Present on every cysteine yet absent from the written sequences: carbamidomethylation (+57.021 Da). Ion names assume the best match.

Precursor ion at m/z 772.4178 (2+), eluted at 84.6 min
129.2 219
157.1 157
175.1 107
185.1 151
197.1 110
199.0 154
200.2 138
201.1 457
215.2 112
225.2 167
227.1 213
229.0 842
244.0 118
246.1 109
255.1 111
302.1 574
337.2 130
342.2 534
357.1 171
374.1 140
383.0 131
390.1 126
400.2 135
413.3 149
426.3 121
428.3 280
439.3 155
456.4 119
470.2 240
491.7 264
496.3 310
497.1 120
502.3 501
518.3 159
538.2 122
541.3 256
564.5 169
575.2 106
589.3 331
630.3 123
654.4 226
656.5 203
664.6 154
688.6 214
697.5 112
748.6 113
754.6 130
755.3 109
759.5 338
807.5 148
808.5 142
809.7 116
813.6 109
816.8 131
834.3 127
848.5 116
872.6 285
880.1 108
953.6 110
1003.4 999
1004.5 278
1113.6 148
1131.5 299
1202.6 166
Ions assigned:
- 175.1: y1 +R
- 246.1: y2 +A
- 390.1: y4 +GS
- 518.3: y5 +Q
- 589.3: y6 +A
- 688.6: y7 +V
- 759.5: y8 +A
- 872.6: y9 +L
- 1113.6: y12 +GAL
- 157.1: y1-18
- 225.2: b2-18
- 413.3: b4-18
- 470.2: b5-18
- 541.3: b6-18
- 654.4: b7-18
- 215.2: a2
Peptide call: EIGMGALLAVAQGSAR
Confidence: 99%
Next best: n/a
Formula: C65H114N20O21S
Calculated monoisotopic mass: 1542.8188 Da
Precursor error: +1.4 ppm
Explained intensity: 23%
Backbone bonds with an ion: 9 of 15
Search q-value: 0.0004
Protein match: Probable cytosol aminopeptidase (pepA, A9VXD6)
Location: 223-238
Measured neutral mass: 1542.821 Da
Stretches of unproven order: E1-M4, G5-L7, G13-S14

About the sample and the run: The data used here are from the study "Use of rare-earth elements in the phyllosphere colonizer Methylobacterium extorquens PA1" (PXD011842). Species sampled: Methylorubrum extorquens PA1. The sample: strain: PA1; material: bacterial cells. Protein digestion was performed with trypsin. Instrument: Orbitrap Fusion, HCD. Fragment masses are of low resolution, good to about 0.5 m/z.